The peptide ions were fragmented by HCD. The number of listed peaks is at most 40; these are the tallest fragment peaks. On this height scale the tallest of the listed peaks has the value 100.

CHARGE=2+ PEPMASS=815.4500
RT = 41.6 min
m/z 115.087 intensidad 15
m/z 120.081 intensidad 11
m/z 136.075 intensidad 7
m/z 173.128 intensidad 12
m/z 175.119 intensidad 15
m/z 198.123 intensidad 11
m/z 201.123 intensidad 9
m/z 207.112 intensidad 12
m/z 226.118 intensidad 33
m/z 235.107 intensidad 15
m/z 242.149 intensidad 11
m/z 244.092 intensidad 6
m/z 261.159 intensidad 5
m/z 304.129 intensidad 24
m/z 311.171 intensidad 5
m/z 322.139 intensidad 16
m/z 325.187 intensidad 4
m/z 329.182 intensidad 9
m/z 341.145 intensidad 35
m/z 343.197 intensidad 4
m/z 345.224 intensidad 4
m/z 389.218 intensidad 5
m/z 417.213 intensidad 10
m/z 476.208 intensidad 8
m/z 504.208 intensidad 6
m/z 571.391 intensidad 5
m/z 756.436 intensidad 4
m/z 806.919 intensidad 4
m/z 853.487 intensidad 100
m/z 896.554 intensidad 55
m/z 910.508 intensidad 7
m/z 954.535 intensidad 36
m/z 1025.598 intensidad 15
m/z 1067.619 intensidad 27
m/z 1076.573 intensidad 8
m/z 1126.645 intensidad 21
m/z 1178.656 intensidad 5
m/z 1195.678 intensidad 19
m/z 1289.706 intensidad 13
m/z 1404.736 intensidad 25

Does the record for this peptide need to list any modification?
No.

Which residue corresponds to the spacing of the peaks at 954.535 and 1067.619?
Here the gap is 113.084, a match for leucine or isoleucine (L/I) with its residue mass of 113.084.

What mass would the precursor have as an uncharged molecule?
M = (m/z − 1.00728) × 2 = 1628.885 Da.

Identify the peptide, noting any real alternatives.
1. SFSIQLTPGGGPLSLR [almost certain]

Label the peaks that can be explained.
F immonium at 120.08 | internal-SI-CO at 173.13 | y1+ at 175.12 | internal-SI at 201.12 | a2+ at 207.11 | b2+ at 235.11 | internal-IQ at 242.15 | b3-H2O+ at 304.13 | internal-SIQ-H2O at 311.17 | b3+ at 322.14 | internal-GGPL at 325.19 | internal-SIQ at 329.18 | internal-QLT at 343.20 | b4-H2O+ at 417.21 | y8+ at 756.44 | y9+ at 853.49 | y10+ at 954.54 | y11+ at 1067.62 | y12-NH3+ at 1178.66 | y12+ at 1195.68